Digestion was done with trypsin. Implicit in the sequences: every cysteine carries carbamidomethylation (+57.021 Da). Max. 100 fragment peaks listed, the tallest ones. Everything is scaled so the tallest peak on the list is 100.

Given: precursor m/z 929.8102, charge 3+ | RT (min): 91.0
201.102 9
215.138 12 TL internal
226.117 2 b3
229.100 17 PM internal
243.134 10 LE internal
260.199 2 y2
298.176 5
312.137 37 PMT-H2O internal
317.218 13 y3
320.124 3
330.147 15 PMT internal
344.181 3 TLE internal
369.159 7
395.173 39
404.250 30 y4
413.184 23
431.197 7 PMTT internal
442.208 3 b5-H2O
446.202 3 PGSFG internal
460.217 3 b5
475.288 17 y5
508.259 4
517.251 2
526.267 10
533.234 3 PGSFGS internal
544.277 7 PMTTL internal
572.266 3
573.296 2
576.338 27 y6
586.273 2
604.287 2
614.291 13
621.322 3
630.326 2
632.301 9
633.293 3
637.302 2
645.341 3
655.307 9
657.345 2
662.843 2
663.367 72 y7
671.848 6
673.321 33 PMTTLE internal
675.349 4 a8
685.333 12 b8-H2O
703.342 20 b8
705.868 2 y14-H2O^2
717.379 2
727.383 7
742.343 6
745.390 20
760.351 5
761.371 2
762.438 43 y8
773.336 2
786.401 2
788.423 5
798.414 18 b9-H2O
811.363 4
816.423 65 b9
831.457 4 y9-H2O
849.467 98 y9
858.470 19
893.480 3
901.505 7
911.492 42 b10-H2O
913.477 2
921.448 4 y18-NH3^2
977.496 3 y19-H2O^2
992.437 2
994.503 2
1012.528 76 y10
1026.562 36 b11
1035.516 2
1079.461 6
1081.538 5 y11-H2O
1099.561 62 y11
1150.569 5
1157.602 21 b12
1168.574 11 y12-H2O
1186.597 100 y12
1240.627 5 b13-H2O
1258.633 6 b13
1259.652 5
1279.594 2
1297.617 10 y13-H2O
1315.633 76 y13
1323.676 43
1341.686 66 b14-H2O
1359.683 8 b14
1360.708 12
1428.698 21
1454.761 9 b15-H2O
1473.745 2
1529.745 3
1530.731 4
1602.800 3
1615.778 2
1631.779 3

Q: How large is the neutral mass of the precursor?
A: 2786.409 Da, the result of (m/z minus 1.00728) times 3.

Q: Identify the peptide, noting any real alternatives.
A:
- APGSFGSVIIPMTTLESSYSVSTASGIK (highly likely)

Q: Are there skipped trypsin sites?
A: No.

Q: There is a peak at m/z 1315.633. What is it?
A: At m/z 1315.633: y13, corresponding to the last 13 residues (ESSYSVSTASGIK), charge 1+.

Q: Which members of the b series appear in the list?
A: b3, b5, b8, b9, b11, b12, b13 and b14.